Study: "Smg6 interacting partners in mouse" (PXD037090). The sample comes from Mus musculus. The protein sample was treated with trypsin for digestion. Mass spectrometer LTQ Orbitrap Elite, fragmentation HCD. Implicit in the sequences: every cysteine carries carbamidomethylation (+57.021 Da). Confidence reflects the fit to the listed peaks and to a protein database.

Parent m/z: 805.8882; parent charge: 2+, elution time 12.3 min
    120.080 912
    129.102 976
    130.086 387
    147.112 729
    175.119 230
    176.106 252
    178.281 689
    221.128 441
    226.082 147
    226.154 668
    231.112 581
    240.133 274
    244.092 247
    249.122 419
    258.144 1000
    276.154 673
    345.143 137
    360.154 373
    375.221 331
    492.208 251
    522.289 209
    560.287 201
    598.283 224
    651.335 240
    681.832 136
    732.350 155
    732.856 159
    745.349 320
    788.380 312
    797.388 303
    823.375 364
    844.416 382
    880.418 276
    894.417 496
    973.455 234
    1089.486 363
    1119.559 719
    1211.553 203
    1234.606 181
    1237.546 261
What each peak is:
| m/z | ion |
|---|---|
| 258.144 | y2-H2O+ |
| 129.102 | y1-H2O+ |
| 120.080 | imm(F) |
| 147.112 | y1+ |
| 1119.559 | y10+ |
| 276.154 | y2+ |
| 226.154 | internal PK |
| 231.112 | b2-H2O+ |
| 894.417 | y8+ |
| 221.128 | a2+ |
| 249.122 | b2+ |
| 130.086 | y1-NH3+ |
| 360.154 | b3-H2O+ |
| 823.375 | y7+ |
| 1089.486 | b10+ |
| 375.221 | y3+ |
| 788.380 | b7+ |
| 492.208 | b4+ |
| 244.092 | internal EN |
| 651.335 | y5+ |
| 598.283 | internal PKAGDE |
| 522.289 | y4+ |
| 560.287 | y10++ |
| 732.856 | y13++ 13C |
| 732.350 | y13++ |
| 226.082 | internal EN-H2O |
| 681.832 | y12++ |
Top hit: FTENPKAGDEFVEK
Posterior probability: 0.99
Lower-ranked matches: -
Mods: none | Elemental formula: C72H107N17O25 | Error: -0.3 ppm | Backbone bonds with an ion: 10 of 13 | Source protein: Hydroxyacyl-coenzyme A dehydrogenase, mitochondrial (Hadh, Q61425) | Organism: Mus musculus